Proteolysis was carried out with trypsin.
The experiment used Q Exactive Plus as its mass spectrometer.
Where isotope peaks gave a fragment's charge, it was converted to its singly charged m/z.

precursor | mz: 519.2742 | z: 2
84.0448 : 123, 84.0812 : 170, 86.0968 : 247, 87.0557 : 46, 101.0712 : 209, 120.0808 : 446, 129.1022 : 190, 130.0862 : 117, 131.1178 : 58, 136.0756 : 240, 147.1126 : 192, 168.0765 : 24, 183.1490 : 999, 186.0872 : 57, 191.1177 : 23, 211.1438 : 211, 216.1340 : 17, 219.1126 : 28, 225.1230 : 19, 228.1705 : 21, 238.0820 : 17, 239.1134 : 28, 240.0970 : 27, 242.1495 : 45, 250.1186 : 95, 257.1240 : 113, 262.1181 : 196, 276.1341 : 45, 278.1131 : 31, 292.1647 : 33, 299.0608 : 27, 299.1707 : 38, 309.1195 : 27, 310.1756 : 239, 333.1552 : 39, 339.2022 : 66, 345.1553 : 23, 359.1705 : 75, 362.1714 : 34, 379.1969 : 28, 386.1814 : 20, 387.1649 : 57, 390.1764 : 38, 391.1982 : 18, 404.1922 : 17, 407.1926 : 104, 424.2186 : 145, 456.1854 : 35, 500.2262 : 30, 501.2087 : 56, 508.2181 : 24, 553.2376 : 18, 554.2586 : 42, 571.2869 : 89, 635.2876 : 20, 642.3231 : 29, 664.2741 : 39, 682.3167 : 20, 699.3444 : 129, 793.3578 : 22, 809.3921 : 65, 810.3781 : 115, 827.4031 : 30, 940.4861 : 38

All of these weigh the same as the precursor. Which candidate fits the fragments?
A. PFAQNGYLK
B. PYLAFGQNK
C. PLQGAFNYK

Selected: C, PLQGAFNYK. The matched b and y ions number 2 for A, 2 for B and 10 for C.

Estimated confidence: 99%
What each peak is: 147.1126 y1, 310.1756 y2, 424.2186 y3, 571.2869 y4, 642.3231 y5, 699.3444 y6, 827.4031 y7, 940.4861 y8, 211.1438 b2, 339.2022 b3, 129.1022 y1-H2O, 130.0862 y1-NH3, 292.1647 y2-H2O, 407.1926 y3-NH3, 554.2586 y4-NH3, 682.3167 y6-NH3, 810.3781 y7-NH3, 379.1969 b4-NH3, 183.1490 a2, 186.0872 internal QG, 191.1177 internal AF-CO, 219.1126 internal AF, 242.1495 internal LQ, 250.1186 internal NY-CO, 257.1240 internal QGA, 262.1181 internal FN, 276.1341 internal GAF, 278.1131 internal NY, 299.1707 internal LQG, 333.1552 internal AFN, 390.1764 internal GAFN, 404.1922 internal QGAF, 84.0448 imm. Q-NH3, 84.0812 imm. K-NH3, 86.0968 imm. L/I, 87.0557 imm. N, 101.0712 imm. Q, 120.0808 imm. F, 136.0756 imm. Y